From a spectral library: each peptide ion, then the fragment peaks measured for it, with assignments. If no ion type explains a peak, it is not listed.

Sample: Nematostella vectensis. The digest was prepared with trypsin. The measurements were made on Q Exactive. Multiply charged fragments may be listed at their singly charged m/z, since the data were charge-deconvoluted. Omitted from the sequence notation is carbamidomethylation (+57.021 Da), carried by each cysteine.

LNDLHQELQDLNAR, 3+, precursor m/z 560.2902
```
	175.1190 [0.50] <y(1)>
	228.1345 [0.32] <b(2)>
	360.1988 [0.39] <y(3)>
	473.2837 [0.79] <y(4)>
	588.3113 [1.00] <y(5)>
	698.3594 [0.36] <y(6)-H2O>
	699.3428 [0.31] <y(6)-NH3>
	716.3674 [0.86] <y(6)>
	1086.5540 [0.35] <y(9)>
	1223.6115 [0.46] <y(10)>
	1548.7473 [0.34] <y(13)-NH3>
	1565.7626 [0.30] <y(13)>
```
Conf.: confident

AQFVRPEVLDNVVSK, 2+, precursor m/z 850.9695
```
	129.1024 [0.44] <y(1)-H2O>
	130.0865 [0.20] <y(1)-NH3>
	147.1127 [0.33] <y(1)>
	200.1028 [0.30] <b(2)>
	216.1341 [0.23] <y(2)-H2O>
	234.1446 [1.00] <y(2)>
	333.2122 [0.65] <y(3)>
	347.1706 [0.17] <b(3)>
	546.3254 [0.29] <y(5)>
	602.3414 [0.12] <b(5)>
	842.4638 [0.11] <parent-NH3++>
	927.5032 [0.13] <b(8)>
	928.5140 [0.13] <b(8) M+1>
	1155.6122 [0.31] <b(10)>
	1269.6562 [0.77] <b(11)>
	1340.7366 [0.19] <a(12)>
	1368.7273 [0.62] <b(12)>
```
Conf.: confident

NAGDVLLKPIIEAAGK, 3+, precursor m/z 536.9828
```
	129.1024 [0.68] <y(1)-H2O>
	130.0862 [0.05] <y(1)-NH3>
	147.1128 [0.11] <y(1)>
	158.0925 [0.41] <a(2)>
	186.0875 [0.19] <b(2)>
	187.1073 [0.21] <y(2)-NH3>
	204.1341 [0.14] <y(2)>
	244.0925 [0.06] <int. AGD>
	272.1238 [0.16] <int. GDV>
	275.1720 [0.08] <y(3)>
	346.2078 [0.10] <y(4)>
	385.2080 [0.09] <int. GDVL>
	457.2354 [0.05] <y(5)-H2O>
	475.2527 [0.11] <y(5)>
	524.3053 [0.05] <int. PIIEA>
	588.3352 [0.13] <y(6)>
	626.4021 [0.08] <y(12)++>
	701.4263 [0.04] <y(7)>
	798.4717 [1.00] <y(8)>
	926.5666 [0.31] <y(9)>
	1039.6511 [0.09] <y(10)>
	1152.7307 [0.13] <y(11)>
	1423.8492 [0.31] <y(14)>
	1494.8840 [0.10] <y(15)>
```
Conf.: confident

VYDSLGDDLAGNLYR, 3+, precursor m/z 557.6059
```
	129.0660 [0.06] <int. AG>
	136.0757 [0.56] <Imm-Y>
	157.1336 [0.06] <int. LA-CO>
	172.0718 [0.11] <int. GN>
	173.1285 [0.20] <int. SL-CO>
	175.1191 [0.27] <y(1)>
	185.1287 [0.07] <int. LA>
	201.1232 [0.27] <int. SL>
	229.1181 [0.12] <int. DL>
	235.1438 [0.20] <a(2)>
	243.1087 [0.06] <int. AGN>
	251.1027 [0.35] <int. YD-CO>
	263.1390 [0.08] <b(2)>
	279.0977 [0.12] <int. YD>
	288.0812 [0.08] <int. GDD>
	298.1377 [0.08] <int. DSL-H2O>
	316.1498 [0.08] <int. DSL>
	321.1554 [0.06] <y(2)-NH3>
	338.1819 [0.15] <y(2)>
	378.1662 [0.07] <b(3)>
	401.1671 [0.07] <int. LGDD>
	451.2681 [0.09] <y(3)>
	465.1989 [0.05] <b(4)>
	565.3102 [0.16] <y(4)>
	578.2845 [0.06] <b(5)>
	605.3076 [0.07] <y(5)-NH3>
	622.3312 [1.00] <y(5)>
	676.3440 [0.06] <y(6)-NH3>
	693.3682 [0.87] <y(6)>
	865.3589 [0.18] <b(8)>
```
Conf.: confident

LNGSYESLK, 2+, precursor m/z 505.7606
```
	84.0451 [0.02] <Imm-E-H2O>
	84.0812 [0.16] <Imm-K-NH3>
	86.0970 [1.00] <Imm-L/I>
	129.1023 [0.59] <y(1)-H2O>
	130.0859 [0.11] <y(1)-NH3>
	136.0758 [0.24] <Imm-Y>
	147.1128 [0.19] <y(1)>
	200.1390 [0.06] <a(2)>
	211.1074 [0.15] <b(2)-NH3>
	228.1343 [0.25] <b(2)>
	242.1857 [0.05] <y(2)-H2O>
	347.2288 [0.07] <y(3)>
	476.2721 [0.03] <y(4)>
	639.3323 [0.09] <y(5)>
	726.3709 [0.02] <y(6)>
	783.3889 [0.22] <y(7)>
	880.4000 [0.07] <y(8)-NH3>
	897.4327 [0.13] <y(8)>
```
Conf.: confident